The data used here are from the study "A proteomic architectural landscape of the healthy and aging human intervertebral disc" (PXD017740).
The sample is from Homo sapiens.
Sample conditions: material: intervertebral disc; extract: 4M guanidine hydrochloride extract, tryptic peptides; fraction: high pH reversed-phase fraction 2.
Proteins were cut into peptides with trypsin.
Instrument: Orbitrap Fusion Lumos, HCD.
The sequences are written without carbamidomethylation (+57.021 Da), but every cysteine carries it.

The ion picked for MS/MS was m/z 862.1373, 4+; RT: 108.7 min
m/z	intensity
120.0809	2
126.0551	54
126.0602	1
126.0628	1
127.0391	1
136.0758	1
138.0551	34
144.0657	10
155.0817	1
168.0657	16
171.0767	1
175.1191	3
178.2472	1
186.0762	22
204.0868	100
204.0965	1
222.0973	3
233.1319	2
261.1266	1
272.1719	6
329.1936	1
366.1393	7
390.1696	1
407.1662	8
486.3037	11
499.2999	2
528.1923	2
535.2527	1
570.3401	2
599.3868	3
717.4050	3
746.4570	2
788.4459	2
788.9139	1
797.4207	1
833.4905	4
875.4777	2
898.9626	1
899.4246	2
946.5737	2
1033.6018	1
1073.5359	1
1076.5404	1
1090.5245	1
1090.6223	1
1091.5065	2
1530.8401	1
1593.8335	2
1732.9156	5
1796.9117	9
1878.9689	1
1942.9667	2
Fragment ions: {"175.1191": "y1", "486.3037": "y4", "599.3868": "y5", "746.4570": "y6", "833.4905": "y7", "946.5737": "y8", "1033.6018": "y9", "1090.6223": "y10", "261.1266": "b2", "390.1696": "b3", "1090.5245": "b10-H2O", "1091.5065": "b10-NH3", "233.1319": "a2", "138.0551": "HexNAc fragment", "144.0657": "HexNAc fragment", "168.0657": "HexNAc-2H2O", "186.0762": "HexNAc-H2O", "204.0868": "HexNAc", "366.1393": "HexHexNAc", "528.1923": "Hex2HexNAc", "797.4207": "Y0(2+)", "898.9626": "Y1(2+)", "1073.5359": "Y2+Fuc(2+)", "1593.8335": "Y0", "1796.9117": "Y1", "1942.9667": "Y1+Fuc", "120.0809": "imm F"}
Suggested sequence: M[Oxidation]IEN[Glycan:HexNAc6Hex3Fuc1]GSLSFLPTLR at M+1
Reliability: 0.90
Chemical formula: C142H234N24O71S
Theoretical neutral mass: 3443.5158 Da
Explained intensity: 70%
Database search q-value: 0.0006
Protein match: Biglycan (BGN, P21810)
Residues: 267-280
Protein's organism: Homo sapiens
Order not fixed by the main ion series: M1-I2, P11-L13